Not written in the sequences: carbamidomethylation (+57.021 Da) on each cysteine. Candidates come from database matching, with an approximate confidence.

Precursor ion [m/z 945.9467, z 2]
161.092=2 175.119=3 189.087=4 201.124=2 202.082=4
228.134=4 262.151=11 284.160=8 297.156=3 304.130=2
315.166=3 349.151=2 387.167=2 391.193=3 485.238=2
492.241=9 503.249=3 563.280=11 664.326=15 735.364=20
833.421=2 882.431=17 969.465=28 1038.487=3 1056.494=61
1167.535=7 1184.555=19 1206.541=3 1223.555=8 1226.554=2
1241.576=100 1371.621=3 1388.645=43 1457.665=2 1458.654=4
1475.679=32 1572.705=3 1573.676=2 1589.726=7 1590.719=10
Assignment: TSLNSFGQSSFATATESR
Posterior probability: 99%
Close rivals: none close
Elemental formula: C79H123N23O31
Theoretical neutral mass: 1889.8755 Da
Bond coverage: 16 of 17
Order not shown by the fragments: T1-S2
Fragment ions:
175.119 → y1
262.151 → y2
391.193 → y3
492.241 → y4
563.280 → y5
664.326 → y6
735.364 → y7
882.431 → y8
969.465 → y9
485.238 → y9^2+
1056.494 → y10
1184.555 → y11
1241.576 → y12
1388.645 → y13
1475.679 → y14
1589.726 → y15
189.087 → b2
503.249 → b5
1038.487 → y10-18
1167.535 → y11-17
1223.555 → y12-18
1371.621 → y13-17
1457.665 → y14-18
1458.654 → y14-17
1572.705 → y15-17
284.160 → b3-18
161.092 → a2
201.124 → internal SL
202.082 → internal NS
228.134 → internal LN
297.156 → internal SLN-18
315.166 → internal SLN
349.151 → internal NSF
1590.719 → y15 isotope

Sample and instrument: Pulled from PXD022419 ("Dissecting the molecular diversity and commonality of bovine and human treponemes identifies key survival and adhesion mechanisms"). The sample: organism: Treponema phagedenis; material: cell pellet. Proteins were cut into peptides with trypsin. Mass spectrometer: Q Exactive.